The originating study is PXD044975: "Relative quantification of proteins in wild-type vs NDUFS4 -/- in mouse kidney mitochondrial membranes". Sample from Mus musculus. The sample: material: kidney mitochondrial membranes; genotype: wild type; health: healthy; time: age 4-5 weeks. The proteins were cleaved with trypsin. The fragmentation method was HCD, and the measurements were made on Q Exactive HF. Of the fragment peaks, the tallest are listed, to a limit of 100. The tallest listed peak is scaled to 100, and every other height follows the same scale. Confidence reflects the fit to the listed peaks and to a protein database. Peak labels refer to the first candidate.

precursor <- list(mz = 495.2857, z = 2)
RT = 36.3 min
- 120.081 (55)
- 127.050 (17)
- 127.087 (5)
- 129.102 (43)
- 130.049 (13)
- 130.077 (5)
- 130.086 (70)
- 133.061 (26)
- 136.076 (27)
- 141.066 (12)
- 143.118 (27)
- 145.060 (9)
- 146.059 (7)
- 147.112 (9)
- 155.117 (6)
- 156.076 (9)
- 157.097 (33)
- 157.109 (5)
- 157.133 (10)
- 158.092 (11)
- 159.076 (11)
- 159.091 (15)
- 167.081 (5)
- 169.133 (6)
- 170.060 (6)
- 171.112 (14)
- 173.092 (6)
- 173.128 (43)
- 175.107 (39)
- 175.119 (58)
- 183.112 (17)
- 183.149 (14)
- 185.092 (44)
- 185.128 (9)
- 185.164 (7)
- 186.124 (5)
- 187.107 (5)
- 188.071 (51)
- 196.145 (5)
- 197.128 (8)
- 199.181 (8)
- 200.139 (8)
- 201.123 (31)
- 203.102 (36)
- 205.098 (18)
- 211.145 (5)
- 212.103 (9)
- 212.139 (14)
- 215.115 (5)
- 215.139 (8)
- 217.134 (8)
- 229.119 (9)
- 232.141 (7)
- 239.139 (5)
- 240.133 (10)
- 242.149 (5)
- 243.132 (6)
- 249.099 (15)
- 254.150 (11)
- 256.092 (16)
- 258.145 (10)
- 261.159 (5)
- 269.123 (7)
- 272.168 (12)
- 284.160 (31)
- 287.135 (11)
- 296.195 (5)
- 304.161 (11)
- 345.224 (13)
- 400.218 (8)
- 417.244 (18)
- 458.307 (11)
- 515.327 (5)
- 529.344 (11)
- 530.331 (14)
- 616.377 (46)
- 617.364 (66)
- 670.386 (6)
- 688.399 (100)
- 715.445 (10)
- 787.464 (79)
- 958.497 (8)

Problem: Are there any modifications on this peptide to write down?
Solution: Modifications to report: none.

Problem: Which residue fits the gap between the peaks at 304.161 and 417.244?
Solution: Observed difference: 113.083. Matching residue: leucine or isoleucine (L/I). Residue mass: 113.084.

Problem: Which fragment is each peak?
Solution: 175.119: y1 +R, 304.161: y2 +E, 417.244: y3 +L, 530.331: y4 +L, 617.364: y5 +S, 688.399: y6 +A, 787.464: y7 +V, 203.102: b2 +TT, 157.109: y1-H2O, 158.092: y1-NH3, 287.135: y2-NH3, 400.218: y3-NH3, 670.386: y6-H2O, 185.092: b2-H2O, 284.160: b3-H2O, 175.107: a2, 240.133: internal-VAS-H2O, 258.145: internal-VAS

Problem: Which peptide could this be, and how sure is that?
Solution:
* TTVASLLER, very strong

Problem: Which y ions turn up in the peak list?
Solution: y1, y2, y3, y4, y5, y6 and y7.